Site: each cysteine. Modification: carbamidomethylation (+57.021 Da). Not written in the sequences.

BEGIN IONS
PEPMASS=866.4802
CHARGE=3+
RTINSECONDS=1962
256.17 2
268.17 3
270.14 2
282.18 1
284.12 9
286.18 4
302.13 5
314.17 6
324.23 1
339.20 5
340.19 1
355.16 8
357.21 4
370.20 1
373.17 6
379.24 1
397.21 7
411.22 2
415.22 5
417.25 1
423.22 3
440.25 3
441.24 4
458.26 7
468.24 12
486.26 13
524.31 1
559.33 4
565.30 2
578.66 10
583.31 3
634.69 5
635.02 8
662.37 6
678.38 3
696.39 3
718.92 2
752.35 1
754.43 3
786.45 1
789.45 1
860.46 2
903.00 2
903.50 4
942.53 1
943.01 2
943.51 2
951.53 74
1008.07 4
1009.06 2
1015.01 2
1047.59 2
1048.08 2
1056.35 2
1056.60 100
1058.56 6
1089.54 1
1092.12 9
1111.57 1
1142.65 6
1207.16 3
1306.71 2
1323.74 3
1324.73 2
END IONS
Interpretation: LAETAPIPAPEALPAAPLSLDEVRR
Estimated probability: 0.90
Runners-up: none
Calculated mass: 2596.4225 Da; Matched intensity: 79%; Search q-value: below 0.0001; Source protein: Oxidoreductase, short chain dehydrogenase/reductase family (MXAN_1171, Q1DD42); Position in protein: 3-27; Neutral mass: 2596.419 Da; Order taken from the database: L1-A2, A9-E11, P14-D21, E22-R25
Annotated peaks: 270.14 int TAP; 282.18 int API; 284.12 int AET-H2O; 286.18 a3; 302.13 int AET; 314.17 b3; 373.17 int AETA; 379.24 int APIP; 397.21 b4-H2O; 411.22 int PEAL; 415.22 b4; 458.26 a5; 468.24 b5-H2O; 486.26 b5; 559.33 y4; 565.30 b6-H2O; 583.31 b6; 662.37 y12++; 678.38 b7-H2O; 696.39 b7; 718.92 y13++; 754.43 y14++; 903.00 y17++; 903.50 y17++ iso1; 942.53 y18-H2O++; 943.01 y18-NH3++; 943.51 b10-H2O; 951.53 y18++; 1008.07 y19++; 1047.59 y20-H2O++; 1048.08 y20-NH3++; 1056.60 y20++; 1092.12 y21++; 1142.65 y22++; 1207.16 y23++; 1306.71 y12-NH3; 1323.74 y12

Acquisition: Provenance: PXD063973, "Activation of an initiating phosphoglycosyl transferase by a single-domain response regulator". The sample was obtained from Myxococcus xanthus DK 1622. Experimental condition: strain: DK1622 background; material: cells. Proteolysis was carried out with trypsin. Instrument = Orbitrap Exploris 480; fragmentation = HCD.